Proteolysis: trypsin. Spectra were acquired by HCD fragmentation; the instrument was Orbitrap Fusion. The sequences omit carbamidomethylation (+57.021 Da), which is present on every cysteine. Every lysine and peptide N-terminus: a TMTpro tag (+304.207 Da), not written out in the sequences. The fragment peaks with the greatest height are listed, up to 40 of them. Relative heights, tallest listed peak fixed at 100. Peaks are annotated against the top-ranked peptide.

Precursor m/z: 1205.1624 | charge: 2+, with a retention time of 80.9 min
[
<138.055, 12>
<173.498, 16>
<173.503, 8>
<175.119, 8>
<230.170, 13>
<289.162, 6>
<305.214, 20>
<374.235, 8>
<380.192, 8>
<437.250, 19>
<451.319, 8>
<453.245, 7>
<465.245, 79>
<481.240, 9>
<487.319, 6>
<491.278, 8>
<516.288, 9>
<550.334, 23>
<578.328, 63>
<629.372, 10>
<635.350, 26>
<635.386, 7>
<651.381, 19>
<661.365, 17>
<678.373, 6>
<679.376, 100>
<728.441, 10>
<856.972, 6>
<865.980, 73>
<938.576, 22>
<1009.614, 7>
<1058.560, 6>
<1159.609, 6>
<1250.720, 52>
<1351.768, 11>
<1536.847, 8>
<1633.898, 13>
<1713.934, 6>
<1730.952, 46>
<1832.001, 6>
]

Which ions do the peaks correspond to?
b3+: 679.376
b1+: 465.245
y17++: 865.980
b2+: 578.328
y12+: 1250.720
y17+: 1730.952
a2+: 550.334
y8+: 938.576
whole tag: 305.214
a1+: 437.250
a3+: 651.381
b3-H2O+: 661.365
y16+: 1633.898
y13+: 1351.768
y5+: 629.372
y6+: 728.441
internal PPGQT: 481.240
y4+: 516.288
y15+: 1536.847
internal PPGQ: 380.192
y1+: 175.119
y9+: 1009.614
y2+: 289.162
y18+: 1832.001
y17-NH3+: 1713.934
y17-H2O++: 856.972
b7+: 1058.560
b8+: 1159.609

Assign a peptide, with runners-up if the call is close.
CLTPPGQTPGSAPIVININR
Certainty: confident
Could also be: none in contention

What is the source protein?
Plexin-A1 (Plxna1, A0A8I6AGW9), residues 1112 to 1131.

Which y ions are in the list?
y1, y2, y4, y5, y6, y8, y9, y12, y13, y15, y16, y17 and y18.

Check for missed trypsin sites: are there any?
None present.